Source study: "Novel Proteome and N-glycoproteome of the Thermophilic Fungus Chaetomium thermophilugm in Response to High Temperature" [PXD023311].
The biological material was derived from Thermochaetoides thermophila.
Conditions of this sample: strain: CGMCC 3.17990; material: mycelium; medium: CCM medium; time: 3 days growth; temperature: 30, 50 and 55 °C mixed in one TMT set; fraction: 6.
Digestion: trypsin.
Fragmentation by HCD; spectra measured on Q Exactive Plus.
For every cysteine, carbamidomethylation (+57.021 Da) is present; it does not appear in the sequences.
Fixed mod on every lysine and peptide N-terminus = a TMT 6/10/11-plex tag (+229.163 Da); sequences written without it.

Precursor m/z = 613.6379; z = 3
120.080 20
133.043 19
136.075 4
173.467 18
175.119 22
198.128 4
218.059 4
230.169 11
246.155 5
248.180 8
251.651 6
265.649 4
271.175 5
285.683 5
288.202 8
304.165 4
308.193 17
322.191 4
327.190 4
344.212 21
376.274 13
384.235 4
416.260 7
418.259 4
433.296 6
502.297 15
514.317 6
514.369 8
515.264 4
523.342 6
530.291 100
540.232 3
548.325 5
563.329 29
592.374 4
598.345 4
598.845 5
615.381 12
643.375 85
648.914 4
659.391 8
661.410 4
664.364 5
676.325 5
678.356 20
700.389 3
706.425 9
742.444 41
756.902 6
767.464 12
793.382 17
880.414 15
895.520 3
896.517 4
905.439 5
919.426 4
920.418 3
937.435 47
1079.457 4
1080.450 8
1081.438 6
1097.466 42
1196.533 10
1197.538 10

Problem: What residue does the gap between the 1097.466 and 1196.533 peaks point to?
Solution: A residue mass of 99.068, that of valine (V), matches the observed gap of 99.067.

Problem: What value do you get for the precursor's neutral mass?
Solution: 1837.892 Da, from (m/z − 1.00728) × 3.

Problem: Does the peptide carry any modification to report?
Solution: No, none.

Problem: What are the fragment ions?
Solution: 120.080 is immonium F, 133.043 is immonium C(cam), 175.119 is y1+, 218.059 is internal-CG, 230.169 is intact tag, 271.175 is y2-NH3+, 288.202 is y2+, 344.212 is b1+, 416.260 is y3+, 502.297 is a2+, 530.291 is b2+, 540.232 is y9-H2O++, 563.329 is y4+, 615.381 is a3+, 643.375 is b3+, 678.356 is y5+, 742.444 is b4+, 793.382 is y6+, 880.414 is y7+, 919.426 is y8-H2O+, 937.435 is y8+, 1079.457 is y9-H2O+, 1097.466 is y9+, 1196.533 is y10+, 1197.538 is y10+ 13C

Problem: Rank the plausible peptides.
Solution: NWIVCGSDDFQIR - almost certain